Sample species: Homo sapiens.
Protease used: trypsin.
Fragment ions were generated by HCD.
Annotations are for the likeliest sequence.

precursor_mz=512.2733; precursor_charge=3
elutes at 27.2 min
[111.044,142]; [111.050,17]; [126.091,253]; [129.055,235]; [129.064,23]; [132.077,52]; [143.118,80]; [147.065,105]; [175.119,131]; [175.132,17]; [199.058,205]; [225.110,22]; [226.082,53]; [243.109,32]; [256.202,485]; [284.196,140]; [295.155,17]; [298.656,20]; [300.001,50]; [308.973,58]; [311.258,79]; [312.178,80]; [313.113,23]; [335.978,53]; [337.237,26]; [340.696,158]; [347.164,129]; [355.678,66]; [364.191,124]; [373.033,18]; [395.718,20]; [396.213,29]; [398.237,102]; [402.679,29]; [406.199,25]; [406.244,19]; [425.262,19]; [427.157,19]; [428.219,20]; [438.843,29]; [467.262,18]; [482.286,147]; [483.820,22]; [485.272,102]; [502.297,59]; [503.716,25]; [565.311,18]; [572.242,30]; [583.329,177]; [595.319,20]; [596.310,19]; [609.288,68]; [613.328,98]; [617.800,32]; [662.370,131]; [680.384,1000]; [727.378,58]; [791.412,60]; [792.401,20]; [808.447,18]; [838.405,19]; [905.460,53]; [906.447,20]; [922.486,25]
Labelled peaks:
y1 +R 175.119
y2 +H 312.178
y3 +I 425.262
y4 +G 482.286
y5 +T 583.329
y6 +P 680.384
y6++ 340.696
y7 +Q 808.447
y8 +N 922.486
b2 +(+42.01)-KI 284.196
b3 +N 398.237
b4 +S 485.272
b5 +Q 613.328
b6 +N 727.378
b6++ 364.191
b7++ +Q 428.219
y2-NH3 295.155
y6-H2O 662.370
y7-NH3 791.412
y7-H2O++ 395.718
y7-NH3++ 396.213
y8-NH3 905.460
y11-NH3++ 617.800
b4-H2O 467.262
b5-H2O 595.319
b5-NH3 596.310
b5-NH3++ 298.656
b6-NH3++ 355.678
b7-NH3 838.405
a1 143.118
a2 256.202
internal-QN 243.109
Candidate: (+42.01)-KINSQNQPTGIHR (confident)
Modifications: acetylation on the N-terminus
Theoretical neutral mass: 1533.8012 Da
From protein: Inositol polyphosphate 5-phosphatase OCRL (OCRL, Q01968)
Position in protein: 163-175
Protein's organism: Homo sapiens
Residues the ladder does not order: K1-I2